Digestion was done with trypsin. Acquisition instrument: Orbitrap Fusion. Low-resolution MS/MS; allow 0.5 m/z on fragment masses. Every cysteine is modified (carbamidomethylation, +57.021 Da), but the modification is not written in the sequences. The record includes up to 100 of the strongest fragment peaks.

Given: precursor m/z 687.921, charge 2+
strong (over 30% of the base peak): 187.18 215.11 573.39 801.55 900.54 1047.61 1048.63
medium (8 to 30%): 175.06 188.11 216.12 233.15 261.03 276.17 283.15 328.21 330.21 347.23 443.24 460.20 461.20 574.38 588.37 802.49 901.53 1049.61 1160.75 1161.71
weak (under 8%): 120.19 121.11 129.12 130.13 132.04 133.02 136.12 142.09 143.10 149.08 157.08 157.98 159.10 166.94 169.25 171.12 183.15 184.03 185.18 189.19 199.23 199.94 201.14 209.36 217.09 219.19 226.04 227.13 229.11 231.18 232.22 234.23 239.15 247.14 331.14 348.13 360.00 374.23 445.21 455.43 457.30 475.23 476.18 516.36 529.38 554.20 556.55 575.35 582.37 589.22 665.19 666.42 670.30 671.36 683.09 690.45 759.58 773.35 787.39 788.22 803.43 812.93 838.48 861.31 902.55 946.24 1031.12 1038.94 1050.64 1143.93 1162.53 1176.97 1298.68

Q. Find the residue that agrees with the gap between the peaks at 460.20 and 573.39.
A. The gap amounts to 113.19; the matching residue is leucine or isoleucine (L/I) at residue mass 113.08.

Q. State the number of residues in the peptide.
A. Number of residues: 12.

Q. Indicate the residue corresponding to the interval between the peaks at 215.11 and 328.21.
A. Spacing 113.10 -> leucine or isoleucine (L/I), residue mass 113.08.

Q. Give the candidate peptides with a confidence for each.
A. TLIFVIDLLATR - 99%

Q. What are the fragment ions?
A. 175.06 y1, 276.17 y2, 347.23 y3, 460.20 y4, 573.39 y5, 801.55 y7, 900.54 y8, 1047.61 y9, 1160.75 y10, 215.11 b2, 328.21 b3, 475.23 b4, 574.38 b5, 802.49 b7, 157.08 y1-H2O, 330.21 y3-NH3, 443.24 y4-NH3, 670.30 y6-H2O, 671.36 y6-NH3, 457.30 b4-H2O, 187.18 a2, 120.19 Imm-F, 575.35 b5 isotope, 803.43 b7 isotope, 901.53 y8 isotope, 1161.71 y10 isotope

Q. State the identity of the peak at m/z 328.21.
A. Peak m/z 328.21 -> b3: the first 3 residues (TLI), charge 1+.

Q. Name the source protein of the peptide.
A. Peptidyl-prolyl cis-trans isomerase (MSMEI_5515, I7FKY7), residues 109 to 120.

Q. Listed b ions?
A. b2, b3, b4, b5 and b7.

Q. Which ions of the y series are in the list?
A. y1, y2, y3, y4, y5, y7, y8, y9 and y10.